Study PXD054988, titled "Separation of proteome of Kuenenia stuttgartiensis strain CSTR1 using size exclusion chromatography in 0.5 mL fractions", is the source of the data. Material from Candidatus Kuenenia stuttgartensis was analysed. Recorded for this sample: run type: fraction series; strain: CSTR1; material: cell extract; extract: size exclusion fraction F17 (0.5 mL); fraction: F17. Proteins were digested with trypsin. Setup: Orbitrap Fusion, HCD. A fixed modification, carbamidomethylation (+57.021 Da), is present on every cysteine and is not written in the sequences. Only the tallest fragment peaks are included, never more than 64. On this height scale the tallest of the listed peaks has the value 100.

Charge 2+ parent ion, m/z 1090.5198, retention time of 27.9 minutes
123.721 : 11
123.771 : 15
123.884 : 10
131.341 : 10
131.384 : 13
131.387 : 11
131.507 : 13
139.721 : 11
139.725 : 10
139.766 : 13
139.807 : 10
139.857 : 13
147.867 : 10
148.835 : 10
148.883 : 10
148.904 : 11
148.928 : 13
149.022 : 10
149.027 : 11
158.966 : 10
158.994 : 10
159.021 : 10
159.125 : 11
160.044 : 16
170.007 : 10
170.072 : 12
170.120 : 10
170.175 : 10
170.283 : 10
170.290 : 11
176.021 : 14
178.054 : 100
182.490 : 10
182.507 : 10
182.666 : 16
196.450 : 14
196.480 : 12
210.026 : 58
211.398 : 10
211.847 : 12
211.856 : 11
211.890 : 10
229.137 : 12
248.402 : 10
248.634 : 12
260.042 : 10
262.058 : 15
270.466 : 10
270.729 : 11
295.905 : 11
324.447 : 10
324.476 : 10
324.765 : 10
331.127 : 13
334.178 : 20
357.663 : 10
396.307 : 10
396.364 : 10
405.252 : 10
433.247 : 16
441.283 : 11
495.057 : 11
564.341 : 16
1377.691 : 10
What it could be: no peptide assigned
Precursor neutral mass: 2179.025 Da